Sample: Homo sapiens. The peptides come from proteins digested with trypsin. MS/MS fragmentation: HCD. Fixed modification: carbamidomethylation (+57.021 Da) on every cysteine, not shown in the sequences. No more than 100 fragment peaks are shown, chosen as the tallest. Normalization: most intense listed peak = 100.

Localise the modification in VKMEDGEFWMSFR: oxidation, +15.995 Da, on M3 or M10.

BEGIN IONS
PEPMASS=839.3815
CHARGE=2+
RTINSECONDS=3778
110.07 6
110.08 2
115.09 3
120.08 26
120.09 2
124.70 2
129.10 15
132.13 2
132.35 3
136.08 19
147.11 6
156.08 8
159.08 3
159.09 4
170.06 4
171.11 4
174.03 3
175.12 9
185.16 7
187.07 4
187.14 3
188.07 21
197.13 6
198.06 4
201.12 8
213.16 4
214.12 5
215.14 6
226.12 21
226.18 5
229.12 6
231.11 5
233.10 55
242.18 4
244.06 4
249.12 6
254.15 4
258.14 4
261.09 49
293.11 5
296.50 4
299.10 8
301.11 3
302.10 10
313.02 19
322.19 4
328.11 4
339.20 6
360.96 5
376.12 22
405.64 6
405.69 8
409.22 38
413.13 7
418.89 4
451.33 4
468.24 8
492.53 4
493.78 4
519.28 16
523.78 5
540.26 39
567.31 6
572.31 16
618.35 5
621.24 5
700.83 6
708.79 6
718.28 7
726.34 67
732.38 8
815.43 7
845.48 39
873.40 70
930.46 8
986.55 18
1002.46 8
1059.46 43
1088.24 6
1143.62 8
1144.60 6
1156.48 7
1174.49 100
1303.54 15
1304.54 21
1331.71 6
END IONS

So it is M3: VKM[+15.9949]EDGEFWMSFR. There is a fit between y5+ at 726.34, y6+ at 873.40 and y9+ at 1174.49 and M3, and none between y5+ at 726.34, y6+ at 873.40 and y9+ at 1174.49 and M10.

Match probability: 0.85
Not ruled out: KVM[+15.9949]EDGEFWMSFR 0.05
Annotation, taking the likeliest candidate: 120.08: imm F; 159.08: int GE-CO; 159.09: imm W; 175.12: y1+; 187.07: int GE; 302.10: int EDG; 322.19: y2+; 409.22: y3+; 540.26: y4+; 726.34: y5+; 873.40: y6+; 1059.46: y8+; 1156.48: y9-H2O+; 1174.49: y9+; 1303.54: y10+; 1304.54: y10+ isotope